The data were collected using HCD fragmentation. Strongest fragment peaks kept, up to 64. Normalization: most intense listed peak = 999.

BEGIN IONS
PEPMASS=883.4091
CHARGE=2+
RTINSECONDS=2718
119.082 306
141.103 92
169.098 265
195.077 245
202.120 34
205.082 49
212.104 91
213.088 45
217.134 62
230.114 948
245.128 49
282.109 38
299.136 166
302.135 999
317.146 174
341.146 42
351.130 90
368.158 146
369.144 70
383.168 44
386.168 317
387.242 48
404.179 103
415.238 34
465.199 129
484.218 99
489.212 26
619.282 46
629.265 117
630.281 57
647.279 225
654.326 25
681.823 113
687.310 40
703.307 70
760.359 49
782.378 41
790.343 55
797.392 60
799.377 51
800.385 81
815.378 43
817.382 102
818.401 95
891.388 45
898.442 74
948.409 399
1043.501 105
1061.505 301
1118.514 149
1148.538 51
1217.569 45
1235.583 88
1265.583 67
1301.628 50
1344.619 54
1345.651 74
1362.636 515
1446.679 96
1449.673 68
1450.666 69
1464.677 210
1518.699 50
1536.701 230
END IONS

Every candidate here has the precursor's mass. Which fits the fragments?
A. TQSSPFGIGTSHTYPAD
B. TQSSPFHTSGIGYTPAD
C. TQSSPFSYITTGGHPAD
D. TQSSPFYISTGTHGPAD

Choose A, TQSSPFGIGTSHTYPAD.

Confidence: secure
What each peak is: y3 (302.135), b2 (230.114), y13 (1362.636), y9 (948.409), b4-H2O (386.168), internal PA (169.098), y15 (1536.701), b14 (1464.677), b3 (317.146), b3-H2O (299.136), y11 (1118.514), y4 (465.199), y13++ (681.823), b4 (404.179), b14-H2O (1446.679), b8 (818.401), internal PA-CO (141.103), b2-H2O (212.104), y6 (703.307), y14 isotope (1450.666), y14 (1449.673), y12 (1265.583), internal PF-CO (217.134), y7 (790.343), y13-H2O (1344.619), y15-H2O (1518.699), y2 (205.082), internal PF (245.128), y8 (891.388), b2-NH3 (213.088), internal GTSH (383.168), b7-H2O (687.310), a2 (202.120), internal PFGI (415.238), internal SHTY (489.212)